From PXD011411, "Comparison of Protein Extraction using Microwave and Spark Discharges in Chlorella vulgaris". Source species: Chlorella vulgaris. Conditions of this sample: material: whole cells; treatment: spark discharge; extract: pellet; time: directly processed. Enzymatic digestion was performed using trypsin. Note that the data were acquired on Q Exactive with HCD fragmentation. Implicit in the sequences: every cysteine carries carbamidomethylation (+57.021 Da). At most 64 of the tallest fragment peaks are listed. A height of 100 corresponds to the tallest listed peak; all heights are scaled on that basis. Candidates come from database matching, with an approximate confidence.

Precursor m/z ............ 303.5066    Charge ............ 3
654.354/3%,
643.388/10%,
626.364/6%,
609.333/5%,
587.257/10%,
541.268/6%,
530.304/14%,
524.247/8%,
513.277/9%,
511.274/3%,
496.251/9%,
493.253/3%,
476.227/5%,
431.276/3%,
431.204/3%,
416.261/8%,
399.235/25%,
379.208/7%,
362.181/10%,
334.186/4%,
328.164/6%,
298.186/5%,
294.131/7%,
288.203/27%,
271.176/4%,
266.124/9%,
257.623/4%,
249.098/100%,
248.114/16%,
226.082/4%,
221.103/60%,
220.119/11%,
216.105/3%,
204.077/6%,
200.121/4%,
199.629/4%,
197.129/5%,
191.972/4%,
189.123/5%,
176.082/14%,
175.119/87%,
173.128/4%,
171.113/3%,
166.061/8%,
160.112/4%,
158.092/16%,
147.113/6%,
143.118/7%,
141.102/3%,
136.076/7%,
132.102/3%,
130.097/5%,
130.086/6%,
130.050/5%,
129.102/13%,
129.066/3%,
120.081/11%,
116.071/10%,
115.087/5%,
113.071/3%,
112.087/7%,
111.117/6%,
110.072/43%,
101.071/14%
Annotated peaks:
175.119 y1+ +R
288.203 y2+ +L
416.261 y3+ +Q
530.304 y4+ +N
643.388 y5+ +I
266.124 b2+ +QH
379.208 b3+ +I
493.253 b4+ +N
158.092 y1-NH3+
271.176 y2-NH3+
399.235 y3-NH3+
200.121 y3-NH3++
513.277 y4-NH3+
626.364 y5-NH3+
248.114 b2-H2O+
249.098 b2-NH3+
362.181 b3-NH3+
476.227 b4-NH3+
101.071 a1+
110.072 imm. H
112.087 imm. R-NH3
Top candidate: QHINQLR (almost certain, 99%)
Modified residues: none; Chemical formula: C38H65N15O11; Matched intensity: 58%; Bond coverage: 5 of 6; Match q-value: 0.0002; Precursor neutral mass: 907.498 Da